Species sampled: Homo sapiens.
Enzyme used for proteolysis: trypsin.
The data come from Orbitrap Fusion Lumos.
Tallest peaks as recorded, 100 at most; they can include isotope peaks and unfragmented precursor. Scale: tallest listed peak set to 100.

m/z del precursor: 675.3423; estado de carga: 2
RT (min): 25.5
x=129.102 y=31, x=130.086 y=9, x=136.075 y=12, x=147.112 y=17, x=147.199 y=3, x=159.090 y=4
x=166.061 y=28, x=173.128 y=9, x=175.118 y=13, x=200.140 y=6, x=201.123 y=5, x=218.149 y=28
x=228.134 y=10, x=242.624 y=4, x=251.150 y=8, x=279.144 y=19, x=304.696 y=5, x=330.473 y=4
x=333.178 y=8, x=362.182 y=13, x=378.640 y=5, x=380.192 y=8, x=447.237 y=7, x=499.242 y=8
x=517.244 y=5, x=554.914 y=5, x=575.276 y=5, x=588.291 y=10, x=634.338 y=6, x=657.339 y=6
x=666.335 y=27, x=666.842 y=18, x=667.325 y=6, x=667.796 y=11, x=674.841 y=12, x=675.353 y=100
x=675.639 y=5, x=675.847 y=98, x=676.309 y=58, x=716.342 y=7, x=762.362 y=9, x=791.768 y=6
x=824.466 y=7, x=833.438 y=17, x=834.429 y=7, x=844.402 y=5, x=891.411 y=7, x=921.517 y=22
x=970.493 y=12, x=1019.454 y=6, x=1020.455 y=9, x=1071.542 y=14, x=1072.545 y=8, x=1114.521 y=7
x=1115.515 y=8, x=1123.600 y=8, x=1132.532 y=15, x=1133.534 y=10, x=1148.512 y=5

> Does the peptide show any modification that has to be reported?
Yep: formylation on the N-terminus.

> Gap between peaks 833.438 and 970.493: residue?
Observed 137.055, residue mass 137.059, matched to histidine (H).

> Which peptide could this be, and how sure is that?
(+27.99)-HLTHAQSTLDAK
How sure: 0.90

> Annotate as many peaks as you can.
147.112  y1
218.149  y2
333.178  y3
634.338  y6
833.438  y8
970.493  y9
1071.542  y10
166.061  b1
279.144  b2
380.192  b3
588.291  b5
716.342  b6
1132.532  b10
129.102  y1-18
130.086  y1-17
200.140  y2-18
201.123  y2-17
362.182  b3-18
499.242  b4-18
1114.521  b10-18
1115.515  b10-17
251.150  a2
666.335  precursor-18^2+
666.842  precursor-18^2+ 13C
1072.545  y10 13C
1133.534  b10 13C

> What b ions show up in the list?
b1, b2, b3, b5, b6 and b10.

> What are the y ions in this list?
y1, y2, y3, y6, y8, y9 and y10.

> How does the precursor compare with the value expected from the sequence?
Compared with the calculated m/z (675.3440), the error amounts to -2.6 ppm.